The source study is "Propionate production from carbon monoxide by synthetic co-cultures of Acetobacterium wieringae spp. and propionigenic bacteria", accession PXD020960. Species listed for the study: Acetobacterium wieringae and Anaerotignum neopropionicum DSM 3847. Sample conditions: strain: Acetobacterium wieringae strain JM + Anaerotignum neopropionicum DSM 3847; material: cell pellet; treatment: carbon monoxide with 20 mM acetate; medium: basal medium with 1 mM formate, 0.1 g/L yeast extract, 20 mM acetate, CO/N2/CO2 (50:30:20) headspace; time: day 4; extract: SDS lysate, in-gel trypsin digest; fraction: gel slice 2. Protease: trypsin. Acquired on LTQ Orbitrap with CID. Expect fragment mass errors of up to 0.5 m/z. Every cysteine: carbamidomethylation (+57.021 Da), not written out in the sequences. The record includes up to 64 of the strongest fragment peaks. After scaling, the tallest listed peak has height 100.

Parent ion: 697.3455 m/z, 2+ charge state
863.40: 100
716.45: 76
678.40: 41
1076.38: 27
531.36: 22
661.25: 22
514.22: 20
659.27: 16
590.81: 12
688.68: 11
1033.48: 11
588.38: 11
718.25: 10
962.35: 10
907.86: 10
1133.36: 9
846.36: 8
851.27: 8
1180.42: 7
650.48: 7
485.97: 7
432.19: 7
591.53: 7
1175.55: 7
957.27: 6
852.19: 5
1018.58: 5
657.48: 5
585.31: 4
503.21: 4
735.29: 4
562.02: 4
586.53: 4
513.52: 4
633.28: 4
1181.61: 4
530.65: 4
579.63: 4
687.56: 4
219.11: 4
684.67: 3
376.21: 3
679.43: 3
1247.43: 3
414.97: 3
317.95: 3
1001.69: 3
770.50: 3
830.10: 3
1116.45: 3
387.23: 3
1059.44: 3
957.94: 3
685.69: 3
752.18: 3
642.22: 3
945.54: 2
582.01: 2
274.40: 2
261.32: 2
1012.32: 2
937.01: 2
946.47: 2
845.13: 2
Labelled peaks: 261.32: y(2); 376.21: y(3); 659.27: y(5); 716.45: y(6); 863.40: y(7); 962.35: y(8); 1076.38: y(9); 1175.55: y(10); 588.38: y(10)²⁺; 219.11: b(2); 317.95: b(3); 531.36: b(5); 678.40: b(6); 735.29: b(7); 1018.58: b(9); 1133.36: b(10); 1247.43: b(11); 642.22: y(5)-NH3; 846.36: y(7)-NH3; 1059.44: y(9)-NH3; 514.22: b(5)-NH3; 661.25: b(6)-NH3; 718.25: b(7)-NH3; 1116.45: b(10)-NH3; 503.21: a(5); 679.43: b(6) isotope
Peptide: AFVNVFGPWDNK
Reliability: confident
Formula: C67H92N16O17
Cleavages seen: 9 of 11
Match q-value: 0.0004
Order taken from the database: A1-F2, P8-W9